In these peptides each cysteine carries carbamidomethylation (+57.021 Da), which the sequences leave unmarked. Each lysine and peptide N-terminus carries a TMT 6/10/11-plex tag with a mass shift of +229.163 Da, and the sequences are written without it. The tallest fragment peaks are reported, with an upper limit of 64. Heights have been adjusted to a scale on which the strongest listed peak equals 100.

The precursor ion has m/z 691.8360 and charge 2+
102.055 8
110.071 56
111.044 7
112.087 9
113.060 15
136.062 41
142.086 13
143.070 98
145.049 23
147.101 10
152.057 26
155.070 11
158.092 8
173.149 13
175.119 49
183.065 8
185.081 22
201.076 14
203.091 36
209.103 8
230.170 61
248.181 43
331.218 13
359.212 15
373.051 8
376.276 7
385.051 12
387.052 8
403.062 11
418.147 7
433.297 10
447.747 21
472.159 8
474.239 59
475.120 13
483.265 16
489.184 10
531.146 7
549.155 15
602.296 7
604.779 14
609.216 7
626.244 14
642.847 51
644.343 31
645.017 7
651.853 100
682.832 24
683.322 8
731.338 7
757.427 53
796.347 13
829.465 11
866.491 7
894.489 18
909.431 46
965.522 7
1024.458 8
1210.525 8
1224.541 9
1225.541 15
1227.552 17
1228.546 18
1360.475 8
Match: EDLGLHAY(ph)R
Probability: 99%
Mods: phosphorylation on Y8; Species: Homo sapiens
Ions assigned: imm. E 102.055, imm. H 110.071, imm. R-NH3 112.087, y1-NH3 158.092, y1 175.119, internal HA 209.103, cleaved tag 230.170, a1 331.218, b1 359.212, y2 418.147, b6^2 447.747, y3-NH3 472.159, b2 474.239, b7^2 483.265, y3 489.184, b8^2 604.779, y4-NH3 609.216, y4 626.244, prec-H3PO4^2 642.847, b4 644.343, prec-H2O^2 682.832, prec-NH3^2 683.322, b5 757.427, y6 796.347, a6 866.491, b6 894.489, y7 909.431, b7 965.522, y8 1024.458

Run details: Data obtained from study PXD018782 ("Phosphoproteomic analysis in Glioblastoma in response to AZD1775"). This sample is of Homo sapiens origin. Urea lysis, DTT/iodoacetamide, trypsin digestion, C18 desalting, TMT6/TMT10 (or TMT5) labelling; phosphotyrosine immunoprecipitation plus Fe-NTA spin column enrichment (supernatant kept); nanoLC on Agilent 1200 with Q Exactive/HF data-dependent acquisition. Recorded for this sample: strain: patient-derived xenograft line GBM84; material: glioblastoma xenograft tumour tissue; health: glioblastoma; method: TMT10plex labelling. Enzyme: trypsin. The method of fragmentation was HCD.